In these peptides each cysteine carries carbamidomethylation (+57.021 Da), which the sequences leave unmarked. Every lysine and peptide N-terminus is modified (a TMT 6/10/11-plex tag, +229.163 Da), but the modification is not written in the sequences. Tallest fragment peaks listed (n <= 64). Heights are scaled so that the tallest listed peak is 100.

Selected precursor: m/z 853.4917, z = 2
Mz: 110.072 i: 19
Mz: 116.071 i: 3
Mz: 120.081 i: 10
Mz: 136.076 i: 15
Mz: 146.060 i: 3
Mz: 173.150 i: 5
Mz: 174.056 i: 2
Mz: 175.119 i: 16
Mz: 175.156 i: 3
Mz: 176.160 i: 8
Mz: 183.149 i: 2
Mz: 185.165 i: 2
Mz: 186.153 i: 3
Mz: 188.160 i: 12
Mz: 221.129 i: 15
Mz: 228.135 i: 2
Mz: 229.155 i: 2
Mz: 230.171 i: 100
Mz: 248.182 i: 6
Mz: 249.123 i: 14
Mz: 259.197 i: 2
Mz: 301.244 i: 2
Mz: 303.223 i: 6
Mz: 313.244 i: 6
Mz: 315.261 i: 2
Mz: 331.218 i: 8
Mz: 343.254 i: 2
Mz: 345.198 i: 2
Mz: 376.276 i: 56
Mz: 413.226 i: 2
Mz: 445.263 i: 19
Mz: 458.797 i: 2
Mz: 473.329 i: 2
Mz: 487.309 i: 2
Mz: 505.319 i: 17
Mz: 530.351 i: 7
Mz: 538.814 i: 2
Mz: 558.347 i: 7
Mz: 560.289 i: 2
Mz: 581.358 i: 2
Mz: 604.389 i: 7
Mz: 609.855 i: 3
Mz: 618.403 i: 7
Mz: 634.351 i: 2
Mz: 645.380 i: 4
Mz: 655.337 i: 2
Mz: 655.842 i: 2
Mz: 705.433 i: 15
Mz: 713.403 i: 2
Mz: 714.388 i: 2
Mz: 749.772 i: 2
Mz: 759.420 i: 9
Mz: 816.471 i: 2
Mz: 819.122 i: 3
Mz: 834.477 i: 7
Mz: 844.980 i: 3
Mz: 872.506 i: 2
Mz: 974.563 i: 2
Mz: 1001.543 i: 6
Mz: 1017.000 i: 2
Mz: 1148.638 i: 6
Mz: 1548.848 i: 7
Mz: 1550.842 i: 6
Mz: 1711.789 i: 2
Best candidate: TNLSNLESLEK - secure, 99%
PTMs: only the fixed ones | Calculated monoisotopic mass: 1704.9664 Da | Precursor mass error: +1.5 ppm | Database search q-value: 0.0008 | Protein match: Nucleolar protein 8 (Nol8, Q3UHX0) | Taxon: Mus musculus
Fragment annotation: 230.171: whole tag; 303.223: a1; 331.218: b1; 376.276: y1; 445.263: b2; 487.309: y2-H2O; 505.319: y2; 530.351: a3; 558.347: b3; 618.403: y3; 645.380: b4; 705.433: y4; 759.420: b5; 816.471: y5-H2O; 834.477: y5; 844.980: prec-NH3^2; 872.506: b6; 1001.543: b7; 1148.638: y8

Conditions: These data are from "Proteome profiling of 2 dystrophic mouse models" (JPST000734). Organism: Mus musculus. Sample conditions: strain: C57BL/6 background; material: tibialis anterior muscle; health: mixed: healthy and Duchenne muscular dystrophy models; time: 16 weeks of age; multiplexed genotypes: wild type, mdx, mdx52 (3 mice each); fraction: IEF fraction 59. Digestion protease: trypsin. Peptides were fragmented with HCD and the spectra were recorded on Q Exactive.